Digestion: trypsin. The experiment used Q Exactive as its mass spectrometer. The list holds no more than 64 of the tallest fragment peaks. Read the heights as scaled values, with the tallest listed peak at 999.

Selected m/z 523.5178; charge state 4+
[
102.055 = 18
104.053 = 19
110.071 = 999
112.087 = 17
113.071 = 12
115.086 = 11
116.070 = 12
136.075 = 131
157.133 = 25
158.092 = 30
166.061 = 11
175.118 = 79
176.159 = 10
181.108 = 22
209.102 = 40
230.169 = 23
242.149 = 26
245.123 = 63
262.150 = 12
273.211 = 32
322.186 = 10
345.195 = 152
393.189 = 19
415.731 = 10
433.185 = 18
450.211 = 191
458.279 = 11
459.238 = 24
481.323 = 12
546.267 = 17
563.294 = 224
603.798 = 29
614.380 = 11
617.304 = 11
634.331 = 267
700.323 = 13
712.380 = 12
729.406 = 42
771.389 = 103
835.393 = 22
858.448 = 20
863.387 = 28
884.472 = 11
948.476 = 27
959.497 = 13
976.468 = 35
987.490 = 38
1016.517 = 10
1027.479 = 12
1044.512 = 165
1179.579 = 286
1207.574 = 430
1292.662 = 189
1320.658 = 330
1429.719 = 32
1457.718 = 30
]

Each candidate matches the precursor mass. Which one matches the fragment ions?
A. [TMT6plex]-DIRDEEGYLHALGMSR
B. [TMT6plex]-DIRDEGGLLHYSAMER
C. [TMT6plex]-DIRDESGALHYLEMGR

A, that is, [TMT6plex]-DIRDEEGYLHALGMSR.

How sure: 99%
Fragment assignments:
mz,ion
175.12,y1
262.15,y2
393.19,y3
450.21,y4
563.29,y5
634.33,y6
771.39,y7
884.47,y8
617.30,y11^2+
345.20,b1
458.28,b2
614.38,b3
729.41,b4
858.45,b5
987.49,b6
1044.51,b7
1207.57,b8
1320.66,b9
1457.72,b10
158.09,y1-NH3
245.12,y2-NH3
433.19,y4-NH3
546.27,y5-NH3
712.38,b4-NH3
1027.48,b7-NH3
959.50,a6
1016.52,a7
1179.58,a8
1292.66,a9
1429.72,a10
181.11,internal HA-CO
209.10,internal HA
242.15,internal ALG
322.19,internal LHA
102.06,immonium E
104.05,immonium M
110.07,immonium H
112.09,immonium R-NH3
136.08,immonium Y
230.17,cleaved tag